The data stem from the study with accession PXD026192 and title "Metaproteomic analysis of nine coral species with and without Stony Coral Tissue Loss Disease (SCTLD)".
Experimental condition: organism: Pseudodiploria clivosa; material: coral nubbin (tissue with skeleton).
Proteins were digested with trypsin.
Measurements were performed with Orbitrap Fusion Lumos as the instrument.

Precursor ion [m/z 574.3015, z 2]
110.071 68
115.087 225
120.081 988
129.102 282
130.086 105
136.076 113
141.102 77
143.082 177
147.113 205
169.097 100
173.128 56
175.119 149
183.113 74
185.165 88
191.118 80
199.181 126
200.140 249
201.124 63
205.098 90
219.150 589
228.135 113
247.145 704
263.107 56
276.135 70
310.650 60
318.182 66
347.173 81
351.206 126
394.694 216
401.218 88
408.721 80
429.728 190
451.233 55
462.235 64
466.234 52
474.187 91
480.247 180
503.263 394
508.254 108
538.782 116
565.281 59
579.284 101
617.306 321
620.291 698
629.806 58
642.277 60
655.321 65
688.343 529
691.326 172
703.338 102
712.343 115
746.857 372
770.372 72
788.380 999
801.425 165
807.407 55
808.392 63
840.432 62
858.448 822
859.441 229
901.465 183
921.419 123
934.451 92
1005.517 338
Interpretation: AAFGLAHEGFK
ID confidence: confident, 99%
PTMs: none
Molecular formula: C54H78N14O14
Share of listed intensity explained: 46%
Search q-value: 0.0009
What each peak is: y1 147.113, y3 351.206, y4 480.247, y5 617.306, y6 688.343, y7 801.425, y7^2 401.218, y8 858.448, y8^2 429.728, y9 1005.517, y9^2 503.263, y10^2 538.782, b2 143.082, b4 347.173, y1-H2O 129.102, y1-NH3 130.086, y4-H2O 462.235, y8-H2O 840.432, a2 115.087, FG internal 205.098, AFG internal 276.135, FGL internal 318.182, LAHE internal 451.233, immonium H 110.071, immonium F 120.081